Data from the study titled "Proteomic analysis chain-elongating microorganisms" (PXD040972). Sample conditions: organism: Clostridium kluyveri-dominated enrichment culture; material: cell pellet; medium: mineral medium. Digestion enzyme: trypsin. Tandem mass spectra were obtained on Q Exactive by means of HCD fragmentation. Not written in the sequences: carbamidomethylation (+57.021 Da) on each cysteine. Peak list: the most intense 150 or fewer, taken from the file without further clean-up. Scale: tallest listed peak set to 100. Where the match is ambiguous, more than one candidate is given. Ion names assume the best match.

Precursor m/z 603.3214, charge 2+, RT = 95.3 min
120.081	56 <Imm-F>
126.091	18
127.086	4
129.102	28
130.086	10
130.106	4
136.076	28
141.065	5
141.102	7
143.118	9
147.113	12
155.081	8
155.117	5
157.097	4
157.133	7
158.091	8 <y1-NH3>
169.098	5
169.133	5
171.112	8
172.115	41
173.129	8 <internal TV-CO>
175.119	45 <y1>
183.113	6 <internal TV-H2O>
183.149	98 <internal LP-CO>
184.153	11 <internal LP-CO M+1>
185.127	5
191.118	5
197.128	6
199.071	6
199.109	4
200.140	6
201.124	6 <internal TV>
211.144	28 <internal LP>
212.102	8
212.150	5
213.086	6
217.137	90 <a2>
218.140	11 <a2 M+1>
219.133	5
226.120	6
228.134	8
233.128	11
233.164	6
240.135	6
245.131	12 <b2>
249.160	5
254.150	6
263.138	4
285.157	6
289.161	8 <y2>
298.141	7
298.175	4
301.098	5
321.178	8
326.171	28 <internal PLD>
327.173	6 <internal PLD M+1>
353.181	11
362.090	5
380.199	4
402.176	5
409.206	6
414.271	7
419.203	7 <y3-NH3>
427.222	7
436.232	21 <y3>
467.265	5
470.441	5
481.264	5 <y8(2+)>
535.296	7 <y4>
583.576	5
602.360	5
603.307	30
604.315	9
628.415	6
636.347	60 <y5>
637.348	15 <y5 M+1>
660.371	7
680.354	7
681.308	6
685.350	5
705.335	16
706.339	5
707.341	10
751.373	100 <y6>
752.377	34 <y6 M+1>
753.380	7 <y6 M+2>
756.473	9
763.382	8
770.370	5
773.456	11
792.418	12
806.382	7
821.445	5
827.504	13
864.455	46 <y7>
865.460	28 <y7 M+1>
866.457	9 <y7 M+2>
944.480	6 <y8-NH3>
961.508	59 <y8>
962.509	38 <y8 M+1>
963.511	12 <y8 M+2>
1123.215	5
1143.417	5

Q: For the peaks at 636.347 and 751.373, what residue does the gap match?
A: The observed gap, 115.026, agrees with the residue mass of aspartate (D), 115.027.

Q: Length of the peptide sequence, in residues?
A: Peptide length = 10 residues.

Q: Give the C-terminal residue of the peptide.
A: R (arginine).

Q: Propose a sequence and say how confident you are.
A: MLPLDTVFNR
Confidence: 99%
Other contenders: nothing close